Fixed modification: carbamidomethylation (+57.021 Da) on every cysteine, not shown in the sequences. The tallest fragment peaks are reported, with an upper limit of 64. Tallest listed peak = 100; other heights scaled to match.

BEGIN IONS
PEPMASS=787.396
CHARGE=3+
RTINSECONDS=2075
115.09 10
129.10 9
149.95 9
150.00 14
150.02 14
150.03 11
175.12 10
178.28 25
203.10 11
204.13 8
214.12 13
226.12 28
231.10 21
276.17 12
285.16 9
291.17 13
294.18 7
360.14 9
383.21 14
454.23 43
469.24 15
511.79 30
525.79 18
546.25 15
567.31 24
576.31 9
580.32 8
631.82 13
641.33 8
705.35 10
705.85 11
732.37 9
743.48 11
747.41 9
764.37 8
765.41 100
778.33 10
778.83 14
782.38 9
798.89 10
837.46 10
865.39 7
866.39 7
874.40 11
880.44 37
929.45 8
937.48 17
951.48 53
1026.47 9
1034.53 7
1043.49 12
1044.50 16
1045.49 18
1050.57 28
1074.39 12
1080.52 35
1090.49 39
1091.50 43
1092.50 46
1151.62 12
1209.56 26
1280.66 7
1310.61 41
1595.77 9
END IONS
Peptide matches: {"VNKTHSVNGITEEADPTIYSGK": "99%"}
Intensity explained: 55%; Bond coverage: 13 of 21; Organism: Homo sapiens; Neutral mass: 2359.166 Da
Fragment annotation:
129.10: y(1)-18
203.10: internal TE-28
204.13: y(2)
214.12: b(2)
231.10: internal TE
285.16: internal NGI
291.17: y(3)
360.14: internal TEE
383.21: y(7)(2+)
454.23: y(4)
469.24: b(9)(2+)
525.79: b(10)(2+)
567.31: y(5)
576.31: b(11)(2+)
580.32: b(5)
631.82: b(12)-18(2+)
705.35: b(13)(2+)
705.85: b(13)(2+) iso1
747.41: y(7)-18
765.41: y(7)
880.44: y(8)
937.48: b(9)
951.48: y(9)
1050.57: b(10)
1080.52: y(10)
1151.62: b(11)
1209.56: y(11)
1280.66: b(12)
1310.61: y(12)
1595.77: b(15)

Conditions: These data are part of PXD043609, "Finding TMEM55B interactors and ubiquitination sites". The sample was taken from Homo sapiens. Experimental condition: strain: U2OS; material: cells; genotype: overexpression of TMEM55B-GFP; extract: GFP immunoprecipitation, gel bands. The protein sample was treated with trypsin for digestion. Acquisition details: instrument Orbitrap Fusion Lumos, fragmentation HCD.